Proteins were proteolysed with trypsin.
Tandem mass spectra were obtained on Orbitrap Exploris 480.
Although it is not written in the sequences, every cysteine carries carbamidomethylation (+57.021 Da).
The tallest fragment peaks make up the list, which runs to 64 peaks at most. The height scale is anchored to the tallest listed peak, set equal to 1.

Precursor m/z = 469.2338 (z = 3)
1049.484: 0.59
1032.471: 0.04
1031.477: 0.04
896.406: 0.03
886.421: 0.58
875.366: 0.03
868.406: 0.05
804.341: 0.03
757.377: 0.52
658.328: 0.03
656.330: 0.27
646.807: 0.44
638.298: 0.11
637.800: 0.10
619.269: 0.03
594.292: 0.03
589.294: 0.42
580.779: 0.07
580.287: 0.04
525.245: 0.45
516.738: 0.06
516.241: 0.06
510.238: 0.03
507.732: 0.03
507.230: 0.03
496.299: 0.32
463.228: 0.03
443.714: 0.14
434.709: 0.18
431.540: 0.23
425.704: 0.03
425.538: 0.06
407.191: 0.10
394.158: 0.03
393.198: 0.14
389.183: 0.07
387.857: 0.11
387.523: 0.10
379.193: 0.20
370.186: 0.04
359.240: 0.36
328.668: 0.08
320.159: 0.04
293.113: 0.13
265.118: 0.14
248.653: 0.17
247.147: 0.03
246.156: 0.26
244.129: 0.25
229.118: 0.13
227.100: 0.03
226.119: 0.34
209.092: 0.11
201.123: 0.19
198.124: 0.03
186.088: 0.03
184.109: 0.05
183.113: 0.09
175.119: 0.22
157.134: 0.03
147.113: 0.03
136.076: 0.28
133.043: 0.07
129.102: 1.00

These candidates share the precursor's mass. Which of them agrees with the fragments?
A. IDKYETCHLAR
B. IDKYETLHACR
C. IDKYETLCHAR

A
The number of matched b and y ions is 17 for A, 12 for B and 14 for C.

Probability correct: 0.99
Fragment matches:
133.043: C(cam) immonium
136.076: Y immonium
175.119: y1
201.123: a2
229.118: b2
244.129: internal DK
246.156: y2
248.653: y4(2+)
265.118: internal YE-CO
293.113: internal YE
320.159: y5-NH3(2+)
328.668: y5(2+)
359.240: y3
370.186: y6-H2O(2+)
379.193: y6(2+)
393.198: y9(3+)
394.158: internal YET
407.191: internal DKY
431.540: y10(3+)
434.709: y7-H2O(2+)
443.714: y7(2+)
463.228: prec-H2O(3+)
496.299: y4
516.241: y8-H2O(2+)
516.738: y8-H2O(2+) 13C
525.245: y8(2+)
580.287: y9-H2O(2+)
580.779: b9(2+)
589.294: y9(2+)
637.800: y10-H2O(2+)
638.298: y10-NH3(2+)
646.807: y10(2+)
656.330: y5
757.377: y6
868.406: y7-H2O
886.421: y7
1031.477: y8-H2O
1049.484: y8